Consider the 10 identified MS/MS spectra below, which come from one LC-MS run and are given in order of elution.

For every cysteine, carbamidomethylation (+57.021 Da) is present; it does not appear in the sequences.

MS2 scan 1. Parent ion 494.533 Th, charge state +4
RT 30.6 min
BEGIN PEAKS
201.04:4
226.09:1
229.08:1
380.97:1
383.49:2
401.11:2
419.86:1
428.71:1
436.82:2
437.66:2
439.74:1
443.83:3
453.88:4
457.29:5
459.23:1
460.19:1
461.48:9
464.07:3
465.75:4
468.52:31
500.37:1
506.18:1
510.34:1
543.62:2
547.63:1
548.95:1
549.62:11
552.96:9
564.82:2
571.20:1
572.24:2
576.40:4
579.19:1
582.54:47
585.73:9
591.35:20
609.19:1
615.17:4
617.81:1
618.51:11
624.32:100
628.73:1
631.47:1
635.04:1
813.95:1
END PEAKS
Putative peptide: DKLKKEEKEKKTAVDVS
Confidence: 90%
Molecular formula: C85H151N23O30; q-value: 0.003; Protein: Probable peptidyl-prolyl cis-trans isomerase C27F1.06c (SPAC27F1.06c, Q10175); Protein's organism: Schizosaccharomyces pombe
Annotated peaks:
mz,ion
624.32,b16+++
591.35,y6
618.51,b16-NH3+++ or b16-H2O+++
552.96,y10++ or b14+++
457.29,a4

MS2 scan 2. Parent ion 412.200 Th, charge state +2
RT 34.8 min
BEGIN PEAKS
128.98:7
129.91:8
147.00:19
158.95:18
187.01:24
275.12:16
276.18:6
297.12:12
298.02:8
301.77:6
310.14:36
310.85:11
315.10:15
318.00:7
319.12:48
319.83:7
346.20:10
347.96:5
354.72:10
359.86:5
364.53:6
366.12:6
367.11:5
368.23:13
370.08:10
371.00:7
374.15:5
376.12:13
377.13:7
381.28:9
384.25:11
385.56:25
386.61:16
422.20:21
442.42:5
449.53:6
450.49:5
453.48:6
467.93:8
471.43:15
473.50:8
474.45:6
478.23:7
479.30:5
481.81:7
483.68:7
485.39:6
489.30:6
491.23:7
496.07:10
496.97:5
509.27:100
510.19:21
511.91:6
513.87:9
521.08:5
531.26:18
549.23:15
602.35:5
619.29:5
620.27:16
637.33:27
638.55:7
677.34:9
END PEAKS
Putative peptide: DAQSFKQ
Confidence: 99%
Molecular formula: C35H54N10O13; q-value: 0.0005; Protein: Probable glutamate--tRNA ligase, cytoplasmic (gus1, O13775); Protein's organism: Schizosaccharomyces pombe
Annotated peaks:
mz,ion
509.27,y4
319.12,y5++
310.14,y5-H2O++
637.33,y5
187.01,b2
422.20,y3
510.19,y4 M+1
147.00,y1
158.95,a2
531.26,b5-H2O
275.12,y2
620.27,y5-NH3
315.10,b3
549.23,b5
297.12,b3-H2O
354.72,y6++
677.34,b6
491.23,y4-H2O
128.98,y1-H2O
619.29,y5-H2O
374.15,a4

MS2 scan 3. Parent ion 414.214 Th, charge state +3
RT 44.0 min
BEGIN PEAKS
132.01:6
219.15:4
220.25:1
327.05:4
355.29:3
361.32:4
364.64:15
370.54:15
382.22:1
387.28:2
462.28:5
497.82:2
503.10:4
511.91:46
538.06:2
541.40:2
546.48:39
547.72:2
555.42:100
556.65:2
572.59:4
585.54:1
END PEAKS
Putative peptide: DKNVAHSGNVSL
Confidence: 90%
Molecular formula: C51H85N17O19; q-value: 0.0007; Protein: Large ribosomal subunit protein uL11A (rpl1201, P0CT83); Protein's organism: Schizosaccharomyces pombe
Annotated peaks:
mz,ion
555.42,b11++
511.91,b10++
546.48,b11-H2O++
370.54,b11+++ or y11-NH3+++
364.64,b11-H2O+++
132.01,y1
462.28,b9++
219.15,y2

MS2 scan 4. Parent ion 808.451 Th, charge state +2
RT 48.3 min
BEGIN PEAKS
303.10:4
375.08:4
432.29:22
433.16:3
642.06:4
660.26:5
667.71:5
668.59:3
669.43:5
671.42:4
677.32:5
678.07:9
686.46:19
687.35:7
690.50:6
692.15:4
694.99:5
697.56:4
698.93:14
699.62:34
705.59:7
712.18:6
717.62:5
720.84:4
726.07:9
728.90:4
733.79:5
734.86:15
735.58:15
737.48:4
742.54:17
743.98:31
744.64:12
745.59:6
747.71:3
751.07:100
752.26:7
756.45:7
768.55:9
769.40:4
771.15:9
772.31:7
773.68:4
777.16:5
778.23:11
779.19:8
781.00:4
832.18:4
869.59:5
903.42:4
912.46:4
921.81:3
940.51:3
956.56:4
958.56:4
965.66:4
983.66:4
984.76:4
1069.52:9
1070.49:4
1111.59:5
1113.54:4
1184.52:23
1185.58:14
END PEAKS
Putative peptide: DAMGIKALRVEKRE
Confidence: 90%
Molecular formula: C68H122N22O21S; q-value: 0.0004; Protein: Acetolactate synthase, mitochondrial (ilv1, P36620); Protein's organism: Schizosaccharomyces pombe
Annotated peaks:
mz,ion
751.07,y13++
1184.52,b11
432.29,y3
734.86,b13++
1185.58,b11 M+1
660.26,y5
1111.59,y9-NH3
669.43,b7-H2O
912.46,y7-NH3
983.66,y8-NH3
375.08,b4
956.56,b9
433.16,y3 M+1

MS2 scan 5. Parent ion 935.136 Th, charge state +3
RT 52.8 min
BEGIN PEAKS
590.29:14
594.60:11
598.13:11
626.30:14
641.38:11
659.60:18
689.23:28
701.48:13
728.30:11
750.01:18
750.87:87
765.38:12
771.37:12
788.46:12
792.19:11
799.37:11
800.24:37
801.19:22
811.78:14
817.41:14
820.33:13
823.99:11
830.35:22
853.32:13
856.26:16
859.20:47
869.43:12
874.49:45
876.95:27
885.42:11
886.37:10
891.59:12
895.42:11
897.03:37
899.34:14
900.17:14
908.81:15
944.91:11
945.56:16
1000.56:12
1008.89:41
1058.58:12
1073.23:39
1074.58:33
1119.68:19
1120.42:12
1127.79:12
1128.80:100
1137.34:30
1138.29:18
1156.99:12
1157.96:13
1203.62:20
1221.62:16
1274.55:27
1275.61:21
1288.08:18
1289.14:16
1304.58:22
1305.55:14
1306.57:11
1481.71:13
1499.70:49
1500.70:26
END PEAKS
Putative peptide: DISSKQENSSEVPKAEEAGKVVESQK
Confidence: 99%
Molecular formula: C116H195N33O47; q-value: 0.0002; Protein: La protein homolog (sla1, P87058); Protein's organism: Schizosaccharomyces pombe
Annotated peaks:
mz,ion
750.87,y14++
1499.70,y14
859.20,y24+++
874.49,y8
1008.89,y19++
1073.23,y20++
800.24,y15++
897.03,y25+++
1074.58,y10
1137.34,y21++
689.23,y6
1274.55,y12
1500.70,y14 M+1
830.35,y23+++
1304.58,b12
1275.61,y12 M+1
1203.62,y11
1288.08,y24++
945.56,y9
1221.62,b23++
590.29,y5
1305.55,b12 M+1
817.41,y7
701.48,b13++
771.37,b7-NH3
788.46,b7
1156.99,b22++
765.38,b14++
641.38,b6-H2O
885.42,b8-NH3

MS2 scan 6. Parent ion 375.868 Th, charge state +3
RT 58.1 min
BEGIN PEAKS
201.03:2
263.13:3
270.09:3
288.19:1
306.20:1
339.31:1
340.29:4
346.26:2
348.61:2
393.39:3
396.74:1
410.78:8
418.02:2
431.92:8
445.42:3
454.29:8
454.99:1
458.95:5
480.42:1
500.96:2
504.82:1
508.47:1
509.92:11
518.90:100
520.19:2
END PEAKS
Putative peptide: DKVHNILSEA
Confidence: 90%
Molecular formula: C48H80N14O17; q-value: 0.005; Protein: Threonine--tRNA ligase, cytoplasmic (ths1, P87144); Protein's organism: Schizosaccharomyces pombe
Annotated peaks:
mz,ion
518.90,b9++
509.92,b9-H2O++
410.78,b7++
454.29,b8++
445.42,b8-H2O++

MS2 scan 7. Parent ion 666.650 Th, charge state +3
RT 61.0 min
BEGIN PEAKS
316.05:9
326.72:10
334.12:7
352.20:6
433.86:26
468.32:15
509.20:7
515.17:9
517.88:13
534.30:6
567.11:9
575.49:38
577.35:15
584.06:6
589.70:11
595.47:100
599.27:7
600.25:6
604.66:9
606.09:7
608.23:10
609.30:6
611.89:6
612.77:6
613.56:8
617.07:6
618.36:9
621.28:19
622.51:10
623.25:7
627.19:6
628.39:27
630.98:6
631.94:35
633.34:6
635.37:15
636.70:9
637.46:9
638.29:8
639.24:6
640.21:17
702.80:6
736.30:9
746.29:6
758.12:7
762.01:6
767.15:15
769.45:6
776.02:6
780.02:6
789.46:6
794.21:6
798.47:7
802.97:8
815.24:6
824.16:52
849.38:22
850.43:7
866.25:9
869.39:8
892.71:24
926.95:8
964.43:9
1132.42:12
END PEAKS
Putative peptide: DVHNERDPADIKWSTSGA
Confidence: 99%
Molecular formula: C84H128N26O31; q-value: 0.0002; Protein: Glyceraldehyde-3-phosphate dehydrogenase 1 (tdh1, P78958); Protein's organism: Schizosaccharomyces pombe
Annotated peaks:
mz,ion
595.47,y16+++
824.16,y15++
575.49,b10++
631.94,b11++
628.39,y17+++
433.86,b7++
892.71,y16++
849.38,y8
767.15,y14++
517.88,b9++
1132.42,y11 or b10-NH3
608.23,y6
736.30,y7
964.43,y9
866.25,b7
850.43,y8 M+1
334.12,b3-H2O
352.20,b3

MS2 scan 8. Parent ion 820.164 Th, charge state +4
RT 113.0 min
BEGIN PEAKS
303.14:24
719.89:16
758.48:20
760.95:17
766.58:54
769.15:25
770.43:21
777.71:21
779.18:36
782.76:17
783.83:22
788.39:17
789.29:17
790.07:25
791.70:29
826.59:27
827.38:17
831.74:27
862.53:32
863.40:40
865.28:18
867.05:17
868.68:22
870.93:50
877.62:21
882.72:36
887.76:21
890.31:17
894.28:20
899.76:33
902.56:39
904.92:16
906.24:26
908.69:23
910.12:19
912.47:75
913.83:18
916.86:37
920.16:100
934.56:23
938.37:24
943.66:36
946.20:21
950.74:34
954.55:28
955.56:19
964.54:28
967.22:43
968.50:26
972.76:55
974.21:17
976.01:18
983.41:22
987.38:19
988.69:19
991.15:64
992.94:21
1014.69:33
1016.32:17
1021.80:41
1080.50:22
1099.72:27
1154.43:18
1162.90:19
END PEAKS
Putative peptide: DTFSAFGKILSCKVAVDELGNAKGYGFVHF
Confidence: 90%
Molecular formula: C151H225N37O43S; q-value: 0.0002; Protein: Polyadenylate-binding protein, cytoplasmic and nuclear (pab1, P31209); Protein's organism: Schizosaccharomyces pombe
Annotated peaks:
mz,ion
870.93,y24+++
863.40,b16++
862.53,y16++
954.55,y8
1099.72,y20++
303.14,y2
1080.50,b10
1162.90,b22++
955.56,y8 M+1
976.01,y18++ or b18-H2O++

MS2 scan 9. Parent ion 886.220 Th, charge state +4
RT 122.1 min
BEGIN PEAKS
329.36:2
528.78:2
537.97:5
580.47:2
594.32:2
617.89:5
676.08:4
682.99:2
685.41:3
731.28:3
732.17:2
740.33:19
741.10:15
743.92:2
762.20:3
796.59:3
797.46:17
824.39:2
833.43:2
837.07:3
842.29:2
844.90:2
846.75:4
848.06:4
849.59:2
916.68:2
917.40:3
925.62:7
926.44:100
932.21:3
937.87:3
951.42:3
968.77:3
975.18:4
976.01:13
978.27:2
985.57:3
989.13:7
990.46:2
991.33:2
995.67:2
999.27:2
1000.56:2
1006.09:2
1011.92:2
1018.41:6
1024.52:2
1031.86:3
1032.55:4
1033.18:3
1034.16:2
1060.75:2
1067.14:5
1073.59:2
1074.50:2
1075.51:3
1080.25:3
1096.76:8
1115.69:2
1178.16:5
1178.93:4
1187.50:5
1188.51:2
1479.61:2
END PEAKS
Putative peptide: DPMFQLVSRLYEIVPGVLTEHGKTKNPYPNV
Confidence: 90%
Molecular formula: C162H253N41O46S; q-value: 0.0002; Protein: Probable citrate synthase, mitochondrial (cit1, Q10306); Protein's organism: Schizosaccharomyces pombe
Annotated peaks:
mz,ion
926.44,y17++
740.33,b12++
976.01,y18++
1096.76,y20++
1178.16,y21++
537.97,b9++
1187.50,b10
676.08,b11++
1080.25,b19++
685.41,y6-H2O
594.32,b10++
1074.50,b9
329.36,y3
1188.51,b10 M+1

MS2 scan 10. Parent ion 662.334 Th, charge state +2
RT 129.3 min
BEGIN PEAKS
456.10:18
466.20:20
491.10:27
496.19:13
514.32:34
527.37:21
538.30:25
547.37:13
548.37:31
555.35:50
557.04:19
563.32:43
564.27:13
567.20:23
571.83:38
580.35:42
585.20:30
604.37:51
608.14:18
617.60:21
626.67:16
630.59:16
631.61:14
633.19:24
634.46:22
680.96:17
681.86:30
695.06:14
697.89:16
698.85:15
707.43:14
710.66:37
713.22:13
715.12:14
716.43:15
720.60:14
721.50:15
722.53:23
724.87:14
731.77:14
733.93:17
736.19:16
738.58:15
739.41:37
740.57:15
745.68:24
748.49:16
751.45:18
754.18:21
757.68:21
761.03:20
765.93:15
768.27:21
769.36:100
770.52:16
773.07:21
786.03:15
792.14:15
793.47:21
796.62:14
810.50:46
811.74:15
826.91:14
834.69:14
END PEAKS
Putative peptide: DNILVLAACYTA
Confidence: 90%
Molecular formula: C58H94N14O19S; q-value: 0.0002; Protein: Glutamine synthetase (gln1, Q09179); Protein's organism: Schizosaccharomyces pombe
Annotated peaks:
mz,ion
769.36,y7
555.35,b5
810.50,b8
739.41,b7
514.32,y4
585.20,y5
538.30,b5-NH3
527.37,a5
793.47,b8-NH3
770.52,y7 M+1
740.57,b7 M+1
496.19,y4-H2O

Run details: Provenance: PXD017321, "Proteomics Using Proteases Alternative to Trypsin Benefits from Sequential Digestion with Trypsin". The sample under study is from Schizosaccharomyces pombe OY26. Conditions of this sample: strain: oy26; material: whole cell lysate; extract: in-gel digest with AspN. Proteolysis: Asp-N. MS/MS on LTQ Orbitrap Elite, fragmentation by CID. MS2 resolution: low (0.5 m/z tolerance).